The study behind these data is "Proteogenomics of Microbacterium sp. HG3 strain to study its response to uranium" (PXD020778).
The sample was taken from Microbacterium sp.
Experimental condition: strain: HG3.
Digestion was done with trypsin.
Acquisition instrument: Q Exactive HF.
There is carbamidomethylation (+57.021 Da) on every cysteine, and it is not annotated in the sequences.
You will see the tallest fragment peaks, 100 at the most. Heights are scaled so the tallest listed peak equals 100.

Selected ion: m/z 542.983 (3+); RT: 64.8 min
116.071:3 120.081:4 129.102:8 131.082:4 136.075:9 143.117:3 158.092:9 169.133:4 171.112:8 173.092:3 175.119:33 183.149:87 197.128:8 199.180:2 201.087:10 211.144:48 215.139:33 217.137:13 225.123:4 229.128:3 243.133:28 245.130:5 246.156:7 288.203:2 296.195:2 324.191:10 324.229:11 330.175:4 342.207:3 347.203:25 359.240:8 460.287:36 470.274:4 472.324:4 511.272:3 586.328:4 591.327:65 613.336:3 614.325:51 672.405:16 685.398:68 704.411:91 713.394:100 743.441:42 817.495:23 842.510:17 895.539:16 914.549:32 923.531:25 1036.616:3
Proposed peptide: IRAESGVPIIMLTAR - 75% or IRAESGVPILMLTAR - 25%
The I/L forms fit the peaks equally well.
Observed mass: 1625.927 Da
Matched peaks (first sequence):
  175.12 y1
  246.16 y2
  347.20 y3
  460.29 y4
  591.33 y5
  704.41 y6
  817.50 y7
  914.55 y8
  470.27 b4
  614.33 b6
  713.39 b7
  923.53 b9
  1036.62 b10
  158.09 y1-NH3
  229.13 y2-NH3
  330.18 y3-NH3
  586.33 a6
  685.40 a7
  895.54 a9
  169.13 internal VP-CO
  173.09 internal TA
  183.15 internal PI-CO
  197.13 internal VP
  201.09 internal AE
  211.14 internal PI
  215.14 internal LT
  217.14 internal IM-CO
  245.13 internal IM
  324.23 internal PII
Probable co-eluting peptide: ELVAEAIALR, 2+, precursor 542.82. Ions: b2 243.13, y2 288.20, y3 359.24, y4 472.32, y6 672.41, y7 743.44, y8 842.51